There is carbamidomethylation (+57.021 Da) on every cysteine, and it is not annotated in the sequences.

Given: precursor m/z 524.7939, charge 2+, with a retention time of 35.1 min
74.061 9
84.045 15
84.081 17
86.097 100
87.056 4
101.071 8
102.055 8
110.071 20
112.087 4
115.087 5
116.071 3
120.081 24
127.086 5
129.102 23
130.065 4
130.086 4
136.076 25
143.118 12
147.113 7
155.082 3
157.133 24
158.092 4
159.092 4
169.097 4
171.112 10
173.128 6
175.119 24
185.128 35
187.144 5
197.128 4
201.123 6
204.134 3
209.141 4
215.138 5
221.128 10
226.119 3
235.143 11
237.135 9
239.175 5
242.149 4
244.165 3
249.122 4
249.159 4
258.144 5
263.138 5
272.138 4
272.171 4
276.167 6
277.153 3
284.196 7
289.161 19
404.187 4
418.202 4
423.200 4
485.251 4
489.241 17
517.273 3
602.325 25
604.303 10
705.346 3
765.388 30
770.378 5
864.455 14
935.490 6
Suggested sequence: LAVYLANER (98%)
Molecular formula: C47H77N13O14
Error: +1.9 ppm
Explained intensity: 58%
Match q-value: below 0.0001
From protein: Phosphoacetylglucosamine mutase (PTTT1_LOCUS31593, A0A8J9SCC2)
Taxon: Phaeodactylum tricornutum
Neutral mass: 1047.573 Da
Order taken from the database: N7-E8
Assigned peaks: 84.045 = Imm-E-H2O, 86.097 = Imm-L/I, 87.056 = Imm-N, 102.055 = Imm-E, 112.087 = Imm-R-NH3, 136.076 = Imm-Y, 143.118 = int. AV-CO, 157.133 = a2, 158.092 = y1-NH3, 171.112 = int. AV, 175.119 = y1, 185.128 = b2, 235.143 = int. VY-CO, 249.159 = int. YL-CO, 263.138 = int. VY, 277.153 = int. YL, 284.196 = b3, 418.202 = y3, 489.241 = y4, 602.325 = y5, 765.388 = y6, 864.455 = y7, 935.490 = y8
Further peaks fit a co-eluting peptide: TFVHVADPTSIDNR/3 at m/z 524.60, with 249.122 = b2, 289.161 = y2, 404.187 = y3, 485.251 = b4, 517.273 = y4, 604.303 = y5, 705.346 = y6, 770.378 = b7

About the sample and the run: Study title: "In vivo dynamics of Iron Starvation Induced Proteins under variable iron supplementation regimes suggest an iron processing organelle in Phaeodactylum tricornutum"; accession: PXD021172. Sample organism: Phaeodactylum tricornutum. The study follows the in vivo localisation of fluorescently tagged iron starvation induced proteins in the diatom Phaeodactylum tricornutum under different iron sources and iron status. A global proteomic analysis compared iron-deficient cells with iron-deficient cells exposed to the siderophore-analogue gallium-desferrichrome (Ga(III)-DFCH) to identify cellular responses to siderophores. Sample details: material: cells. Digestion protease: trypsin. The peptides were measured on Q Exactive Plus.